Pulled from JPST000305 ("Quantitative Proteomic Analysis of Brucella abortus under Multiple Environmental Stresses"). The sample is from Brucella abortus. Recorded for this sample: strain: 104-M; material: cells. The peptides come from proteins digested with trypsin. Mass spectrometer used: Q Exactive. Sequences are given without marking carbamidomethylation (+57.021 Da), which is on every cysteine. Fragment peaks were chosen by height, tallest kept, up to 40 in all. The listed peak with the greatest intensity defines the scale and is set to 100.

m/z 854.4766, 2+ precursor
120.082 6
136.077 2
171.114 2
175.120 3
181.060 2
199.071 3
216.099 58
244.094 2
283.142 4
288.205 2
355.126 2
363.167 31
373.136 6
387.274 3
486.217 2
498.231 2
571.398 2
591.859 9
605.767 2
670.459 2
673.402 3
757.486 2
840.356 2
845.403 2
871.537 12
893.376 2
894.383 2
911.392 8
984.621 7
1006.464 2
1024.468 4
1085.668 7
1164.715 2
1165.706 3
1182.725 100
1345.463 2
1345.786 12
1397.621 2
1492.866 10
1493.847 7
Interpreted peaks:
F immonium 120.082
Y immonium 136.077
int VA 171.114
y1 175.120
b2-NH3 199.071
b2 216.099
y2 288.205
b3 363.167
y3 387.274
y5 571.398
y11^2 591.859
y6 670.459
y12^2 673.402
y7 757.486
y8 871.537
y9 984.621
y10 1085.668
y11-H2O 1164.715
y11-NH3 1165.706
y11 1182.725
y12 1345.786
y13 1492.866
Assignment: SQFYPTLNSVAIVLR
Estimated confidence: confident
Mods: none
Elemental formula: C79H126N20O22
Share of listed intensity explained: 84%
Backbone bonds with an ion: 12 of 14
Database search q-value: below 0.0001
Protein: OmpA family protein (BruAb1_1209, Q57CT7)
Order not fixed by the main ion series: S1-Q2, A11-I12